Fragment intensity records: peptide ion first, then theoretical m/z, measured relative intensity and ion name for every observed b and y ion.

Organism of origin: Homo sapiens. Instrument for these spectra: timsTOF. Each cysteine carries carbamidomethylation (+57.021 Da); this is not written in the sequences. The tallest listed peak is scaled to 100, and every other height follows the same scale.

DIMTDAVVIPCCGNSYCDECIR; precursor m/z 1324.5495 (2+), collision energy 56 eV
461.206 100 b4
576.233 58 b5
647.271 65 b6
746.339 92 b7
845.407 89 b8
852.334 46 y6
958.491 36 b9
1015.397 48 y7
1215.575 85 b11
1690.608 12 y13

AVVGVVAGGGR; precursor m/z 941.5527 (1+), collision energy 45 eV
426.271 100 b5
516.289 62 y6
525.340 40 b6
596.377 25 b7
672.379 40 y8
771.447 30 y9

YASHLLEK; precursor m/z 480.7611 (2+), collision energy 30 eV
276.155 73 y2
322.140 74 b3
389.239 63 y3
502.324 51 y4
639.382 46 y5
685.367 46 b6
726.414 79 y6
797.452 100 y7

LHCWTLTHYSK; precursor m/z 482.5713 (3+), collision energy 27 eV
251.150 57 b2
267.637 54 y4 2+
397.208 37 y3
411.181 12 b3
425.227 45 y7 2+
518.267 100 y8 2+
534.267 51 y4
598.282 80 y9 2+
635.315 39 y5
666.811 49 y10 2+
698.308 16 b5
748.399 33 y6
811.392 14 b6
849.446 29 y7
1035.526 34 y8